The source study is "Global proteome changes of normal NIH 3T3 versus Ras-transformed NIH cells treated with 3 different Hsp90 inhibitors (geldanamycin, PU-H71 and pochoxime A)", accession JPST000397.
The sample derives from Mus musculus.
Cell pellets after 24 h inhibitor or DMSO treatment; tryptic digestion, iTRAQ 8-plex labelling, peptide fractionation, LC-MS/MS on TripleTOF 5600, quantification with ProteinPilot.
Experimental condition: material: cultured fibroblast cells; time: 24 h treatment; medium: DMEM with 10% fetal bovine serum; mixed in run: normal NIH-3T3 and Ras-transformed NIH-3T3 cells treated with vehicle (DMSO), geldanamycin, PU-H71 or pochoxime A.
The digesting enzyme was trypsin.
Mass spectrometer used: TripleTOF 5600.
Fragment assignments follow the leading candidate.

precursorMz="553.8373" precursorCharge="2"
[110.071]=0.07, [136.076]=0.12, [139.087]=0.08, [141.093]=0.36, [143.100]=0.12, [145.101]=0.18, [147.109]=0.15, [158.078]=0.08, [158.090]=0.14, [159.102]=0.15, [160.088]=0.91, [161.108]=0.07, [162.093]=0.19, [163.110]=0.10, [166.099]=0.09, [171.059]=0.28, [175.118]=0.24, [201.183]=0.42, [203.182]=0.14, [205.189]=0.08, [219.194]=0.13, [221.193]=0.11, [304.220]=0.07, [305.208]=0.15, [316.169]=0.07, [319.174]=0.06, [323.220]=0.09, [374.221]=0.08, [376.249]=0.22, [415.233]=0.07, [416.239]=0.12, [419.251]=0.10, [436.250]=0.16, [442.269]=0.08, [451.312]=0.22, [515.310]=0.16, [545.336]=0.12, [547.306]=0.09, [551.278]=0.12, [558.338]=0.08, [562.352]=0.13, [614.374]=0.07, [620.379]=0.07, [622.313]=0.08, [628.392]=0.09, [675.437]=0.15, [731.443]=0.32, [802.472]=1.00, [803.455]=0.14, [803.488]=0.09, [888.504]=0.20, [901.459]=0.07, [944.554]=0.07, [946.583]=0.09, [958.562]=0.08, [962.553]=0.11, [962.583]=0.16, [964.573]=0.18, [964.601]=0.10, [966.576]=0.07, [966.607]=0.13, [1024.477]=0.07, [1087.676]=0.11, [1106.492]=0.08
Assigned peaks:
| m/z | ion |
|---|---|
| 175.118 | y1 +R |
| 319.174 | y3 +GS |
| 731.443 | y7 |
| 376.249 | b1 +[iTRAQ8plex]-A |
| 562.352 | b3 +SV |
| 675.437 | b4 +L |
| 415.233 | y4-NH3 |
Ranked matches:
1) [iTRAQ8plex]-ASVLLGSR (0.90)
Formula: C41[13C]7H87N14[15N]O14; Calculated mass: 1105.6762 Da; Precursor error: -14.6 ppm; Explained intensity: 12%; Observed mass: 1105.660 Da; Order taken from the database: S2-V3, G6-S7